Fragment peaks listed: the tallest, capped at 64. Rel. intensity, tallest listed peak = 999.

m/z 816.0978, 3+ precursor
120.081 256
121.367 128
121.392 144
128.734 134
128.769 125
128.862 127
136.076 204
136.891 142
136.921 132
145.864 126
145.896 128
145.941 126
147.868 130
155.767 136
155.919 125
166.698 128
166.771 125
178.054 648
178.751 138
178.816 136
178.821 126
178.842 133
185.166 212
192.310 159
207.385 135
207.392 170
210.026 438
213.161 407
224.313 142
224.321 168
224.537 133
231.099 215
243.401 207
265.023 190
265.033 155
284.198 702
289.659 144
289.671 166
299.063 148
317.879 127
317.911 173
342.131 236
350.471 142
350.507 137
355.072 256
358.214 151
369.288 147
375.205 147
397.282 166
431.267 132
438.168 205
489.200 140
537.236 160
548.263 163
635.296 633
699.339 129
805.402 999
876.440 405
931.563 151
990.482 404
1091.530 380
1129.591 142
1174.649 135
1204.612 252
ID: LVAIFPEDPFILTNAGISC[+57.0215]VNR
Reliability: 99%
Theoretical neutral mass: 2445.2726 Da
Error: -0.4 ppm
Bonds covered: 11 of 21
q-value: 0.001
Ions assigned:
- y4, 548.263
- y5, 635.296
- y7, 805.402
- y8, 876.440
- y9, 990.482
- y10, 1091.530
- y11, 1204.612
- b2, 213.161
- b3, 284.198
- b4, 397.282
- b10, 1129.591
- a2, 185.166
- a4, 369.288
- int. PED, 342.131
- int. IFP, 358.214
- int. VAIF, 431.267
- int. FPED, 489.200
- int. PEDPFI, 699.339
- F immonium, 120.081

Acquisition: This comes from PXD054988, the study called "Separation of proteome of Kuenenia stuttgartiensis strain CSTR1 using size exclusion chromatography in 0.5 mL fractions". Derived from Candidatus Kuenenia stuttgartensis. Sample details: run type: fraction series; strain: CSTR1; material: cell extract; extract: size exclusion fraction F3 (0.5 mL); fraction: F3. The proteins had been digested by trypsin. The instrument in this experiment was Orbitrap Fusion; ions were fragmented by HCD.